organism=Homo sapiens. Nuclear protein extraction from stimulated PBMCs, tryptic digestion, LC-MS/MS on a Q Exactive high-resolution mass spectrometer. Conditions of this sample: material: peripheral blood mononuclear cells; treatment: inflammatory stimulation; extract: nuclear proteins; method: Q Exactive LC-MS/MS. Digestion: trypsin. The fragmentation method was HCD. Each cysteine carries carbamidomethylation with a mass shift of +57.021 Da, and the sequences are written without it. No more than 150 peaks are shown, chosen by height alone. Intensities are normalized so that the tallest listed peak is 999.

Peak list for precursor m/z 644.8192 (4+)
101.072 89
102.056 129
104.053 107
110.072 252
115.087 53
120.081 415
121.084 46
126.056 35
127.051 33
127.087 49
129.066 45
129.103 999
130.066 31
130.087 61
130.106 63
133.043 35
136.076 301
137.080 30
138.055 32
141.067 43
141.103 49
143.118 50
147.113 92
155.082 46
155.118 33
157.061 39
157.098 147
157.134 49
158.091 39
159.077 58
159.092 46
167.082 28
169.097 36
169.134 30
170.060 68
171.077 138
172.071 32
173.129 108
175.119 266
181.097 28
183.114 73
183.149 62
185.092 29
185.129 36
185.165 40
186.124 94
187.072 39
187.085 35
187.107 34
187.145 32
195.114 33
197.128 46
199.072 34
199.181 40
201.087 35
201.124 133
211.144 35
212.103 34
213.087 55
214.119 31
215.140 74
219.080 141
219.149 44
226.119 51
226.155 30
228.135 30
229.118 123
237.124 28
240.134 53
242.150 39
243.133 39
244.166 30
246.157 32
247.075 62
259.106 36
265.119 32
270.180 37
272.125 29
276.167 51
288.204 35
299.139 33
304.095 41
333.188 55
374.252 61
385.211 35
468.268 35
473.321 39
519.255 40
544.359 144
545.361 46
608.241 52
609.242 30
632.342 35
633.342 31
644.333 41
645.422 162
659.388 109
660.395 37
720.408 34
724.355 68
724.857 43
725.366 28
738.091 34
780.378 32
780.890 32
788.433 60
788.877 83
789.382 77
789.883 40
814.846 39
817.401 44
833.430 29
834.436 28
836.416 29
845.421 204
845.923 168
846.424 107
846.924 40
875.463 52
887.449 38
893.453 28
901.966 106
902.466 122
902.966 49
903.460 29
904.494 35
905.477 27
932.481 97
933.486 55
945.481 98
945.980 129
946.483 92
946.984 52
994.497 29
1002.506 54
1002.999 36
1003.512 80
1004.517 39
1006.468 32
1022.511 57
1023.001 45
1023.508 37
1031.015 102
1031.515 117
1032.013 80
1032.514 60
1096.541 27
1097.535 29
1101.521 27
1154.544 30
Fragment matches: 102.056 [imm E] | 104.053 [imm M] | 129.103 [a2] | 130.106 [a2 13C] | 133.043 [imm C(cam)] | 157.098 [b2] | 158.091 [y1-NH3] | 175.119 [y1] | 246.157 [y2] | 259.106 [int(GNS)] | 270.180 [b3] | 304.095 [int(DMG)] | 374.252 [y3] | 385.211 [b4] | 473.321 [y4] | 544.359 [y5] | 545.361 [y5 13C] | 659.388 [y6] | 660.395 [y6 13C] | 724.355 [y14²⁺] | 724.857 [y14²⁺ 13C] | 780.378 [y15-NH3²⁺] | 788.433 [y7] | 788.877 [y15²⁺] | 789.382 [y15²⁺ 13C] | 789.883 [y15²⁺ 13C2] | 836.416 [y16-H2O²⁺] | 845.421 [y16²⁺] | 845.923 [y16²⁺ 13C] | 846.424 [y16²⁺ 13C2] | 846.924 [y16²⁺ 13C3] | 875.463 [y8] | 893.453 [y17-NH3²⁺] | 901.966 [y17²⁺] | 902.466 [y17²⁺ 13C] | 902.966 [y17²⁺ 13C2] | 932.481 [y9] | 933.486 [y9 13C] | 945.481 [y18²⁺] | 945.980 [y18²⁺ 13C] | 946.483 [y18²⁺ 13C2] | 946.984 [y18²⁺ 13C3] | 1002.506 [y19²⁺] | 1002.999 [y19²⁺ 13C] | 1003.512 [y10] | 1004.517 [y10 13C] | 1022.511 [y20-NH3²⁺] | 1031.015 [y20²⁺] | 1031.515 [y20²⁺ 13C] | 1032.013 [y20²⁺ 13C2] | 1032.514 [y20²⁺ 13C3] | 1096.541 [y21²⁺]
Call: GVIDMGNSLIERGACAGSEDAVKAR
Probability correct: 0.99
Modifications: only the fixed ones; Chemical formula: C104H178N34O38S2; Mass error: -0.2 ppm; Bond coverage: 20 of 24; Organism: Homo sapiens; Neutral mass: 2575.248 Da; Order taken from the database: G1-V2, R12-C15